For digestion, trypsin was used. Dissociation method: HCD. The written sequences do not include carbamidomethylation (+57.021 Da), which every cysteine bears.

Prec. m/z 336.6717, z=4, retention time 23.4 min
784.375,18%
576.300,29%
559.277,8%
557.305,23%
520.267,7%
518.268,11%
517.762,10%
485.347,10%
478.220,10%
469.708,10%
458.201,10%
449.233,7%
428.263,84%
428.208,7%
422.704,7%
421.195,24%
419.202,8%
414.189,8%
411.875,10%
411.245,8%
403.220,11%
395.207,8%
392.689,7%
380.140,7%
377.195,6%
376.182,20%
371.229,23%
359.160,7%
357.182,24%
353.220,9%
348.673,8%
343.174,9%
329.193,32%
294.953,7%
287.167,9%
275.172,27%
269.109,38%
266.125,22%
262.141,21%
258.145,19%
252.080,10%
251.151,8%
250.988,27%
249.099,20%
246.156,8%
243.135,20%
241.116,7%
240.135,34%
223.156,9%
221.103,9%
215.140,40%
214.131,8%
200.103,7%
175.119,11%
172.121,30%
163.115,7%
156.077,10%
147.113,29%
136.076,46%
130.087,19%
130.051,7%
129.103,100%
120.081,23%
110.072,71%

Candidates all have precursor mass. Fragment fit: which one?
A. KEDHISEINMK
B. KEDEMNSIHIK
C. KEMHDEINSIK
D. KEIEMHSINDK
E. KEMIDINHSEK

Choose D, KEIEMHSINDK.

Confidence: 0.99
Assignments: 129.103 [y1-H2O] | 110.072 [immonium H] | 240.135 [b2-H2O] | 147.113 [y1] | 576.300 [y5] | 357.182 [y6^2+] | 371.229 [b3] | 262.141 [y2] | 376.182 [y3] | 130.087 [y1-NH3] | 258.145 [b2] | 478.220 [y8-H2O^2+] | 353.220 [b3-H2O] | 559.277 [y5-NH3] | 414.189 [y7-NH3^2+] | 348.673 [y6-NH3^2+] | 419.202 [b7-H2O^2+] | 422.704 [y7^2+] | 428.208 [b7^2+] | 241.116 [b2-NH3] | 359.160 [y3-NH3]